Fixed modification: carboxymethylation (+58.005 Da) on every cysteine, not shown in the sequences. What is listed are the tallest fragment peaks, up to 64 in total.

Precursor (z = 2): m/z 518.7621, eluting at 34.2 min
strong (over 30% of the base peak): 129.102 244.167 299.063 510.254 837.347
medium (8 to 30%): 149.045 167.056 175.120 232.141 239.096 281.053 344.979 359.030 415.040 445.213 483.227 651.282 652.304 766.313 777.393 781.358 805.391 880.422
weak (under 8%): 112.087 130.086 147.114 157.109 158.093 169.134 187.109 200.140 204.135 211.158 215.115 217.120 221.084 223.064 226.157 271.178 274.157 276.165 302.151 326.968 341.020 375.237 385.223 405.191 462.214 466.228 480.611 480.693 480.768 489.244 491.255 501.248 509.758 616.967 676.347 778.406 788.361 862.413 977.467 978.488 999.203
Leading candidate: RVEYGAEGR (confidence 0.99)
Theoretical neutral mass: 1035.5098 Da; Mass error: -0.1 ppm; Explained intensity: 27%; Bonds covered: 7 of 8; From protein: Fibroblast growth factor receptor-like 1 (FGFRL1, Q8N441); Protein's organism: Homo sapiens; Residues whose order the peaks leave open: G5-A6
Peak labels: 175.120 is y1, 232.141 is y2, 489.244 is y5, 652.304 is y6, 781.358 is y7, 880.422 is y8, 385.223 is b3, 676.347 is b6, 805.391 is b7, 862.413 is b8, 157.109 is y1-H2O, 158.093 is y1-NH3, 215.115 is y2-NH3, 788.361 is b7-NH3, 777.393 is a7, 509.758 is precursor-H2O++, 510.254 is precursor-NH3++, 112.087 is imm. R-NH3
Looks chimeric with: AKADCDISR [z=2] - 200.140 is b2, 271.178 is b3, 375.237 is y3, 651.282 is y5, 766.313 is y6, 837.347 is y7

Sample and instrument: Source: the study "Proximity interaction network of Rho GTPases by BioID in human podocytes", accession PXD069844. The biological source of the sample is Homo sapiens. Experimental condition: material: immortalized podocytes, streptavidin pulldown; treatment: BioID bait Rac1; genotype: wild type. The protein sample was treated with trypsin for digestion. The experiment used Orbitrap Fusion as its mass spectrometer.